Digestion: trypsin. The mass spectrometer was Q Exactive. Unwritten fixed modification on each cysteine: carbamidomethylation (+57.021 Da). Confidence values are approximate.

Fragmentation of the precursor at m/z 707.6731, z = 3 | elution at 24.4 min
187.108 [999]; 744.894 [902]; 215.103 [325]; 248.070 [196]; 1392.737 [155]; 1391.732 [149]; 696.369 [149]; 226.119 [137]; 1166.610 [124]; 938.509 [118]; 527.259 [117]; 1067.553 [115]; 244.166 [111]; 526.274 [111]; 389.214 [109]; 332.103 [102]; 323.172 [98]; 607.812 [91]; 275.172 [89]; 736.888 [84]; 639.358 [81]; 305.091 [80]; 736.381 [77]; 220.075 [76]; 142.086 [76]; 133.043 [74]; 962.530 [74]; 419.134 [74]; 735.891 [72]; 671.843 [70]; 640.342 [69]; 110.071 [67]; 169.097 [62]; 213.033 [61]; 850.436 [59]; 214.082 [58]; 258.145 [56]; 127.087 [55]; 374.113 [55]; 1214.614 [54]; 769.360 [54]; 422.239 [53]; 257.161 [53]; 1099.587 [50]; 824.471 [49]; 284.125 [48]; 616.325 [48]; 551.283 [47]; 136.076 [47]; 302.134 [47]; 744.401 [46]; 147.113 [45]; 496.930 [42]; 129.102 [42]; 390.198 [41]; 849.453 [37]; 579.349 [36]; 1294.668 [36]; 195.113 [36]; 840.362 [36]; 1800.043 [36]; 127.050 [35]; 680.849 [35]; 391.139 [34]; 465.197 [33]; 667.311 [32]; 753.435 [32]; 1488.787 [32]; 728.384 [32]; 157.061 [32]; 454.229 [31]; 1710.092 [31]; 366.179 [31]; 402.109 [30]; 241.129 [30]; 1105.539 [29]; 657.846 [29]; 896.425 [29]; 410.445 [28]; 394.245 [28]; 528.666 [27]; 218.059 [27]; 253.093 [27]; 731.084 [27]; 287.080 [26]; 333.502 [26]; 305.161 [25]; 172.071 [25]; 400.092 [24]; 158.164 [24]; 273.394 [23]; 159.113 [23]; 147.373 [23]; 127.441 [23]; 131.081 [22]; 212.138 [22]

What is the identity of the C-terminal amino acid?
It is lysine (K).

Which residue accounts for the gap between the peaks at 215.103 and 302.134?
The gap equals 87.031 and corresponds to serine (S), which has a residue mass of 87.032.

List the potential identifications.
DVSCGNPPQVENAIIHN[+0.9840]QK - 95%

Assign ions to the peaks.
imm H: 110.071
y1-H2O: 129.102
imm C(cam): 133.043
y1: 147.113
int(GN): 172.071
a2: 187.108
int(PP): 195.113
b2: 215.103
int(CG): 218.059
int(SC-CO): 220.075
int(PQ): 226.119
int(SC): 248.070
int(HN[+0.9840]): 253.093
y2-H2O: 257.161
y2-NH3: 258.145
y2: 275.172
b3-H2O: 284.125
int(SCG-H2O): 287.080
b3: 302.134
int(SCG): 305.091
int(PPQ): 323.172
int(CGN): 332.103
int(IHN[+0.9840]): 366.179
y3: 390.198
int(SCGN): 419.134
int(PPQV): 422.239
int(PQVE): 454.229
y4: 527.259
int(PPQVE): 551.283
y5: 640.342
y12(2+): 696.369
y13-H2O(2+): 735.891
y13-NH3(2+): 736.381
y13-NH3(2+) M+1: 736.888
y13(2+): 744.894
y6: 753.435
y7: 824.471
y8: 938.509
y9: 1067.553
y10: 1166.610
y11: 1294.668
y12: 1391.732
y12 M+1: 1392.737
y13: 1488.787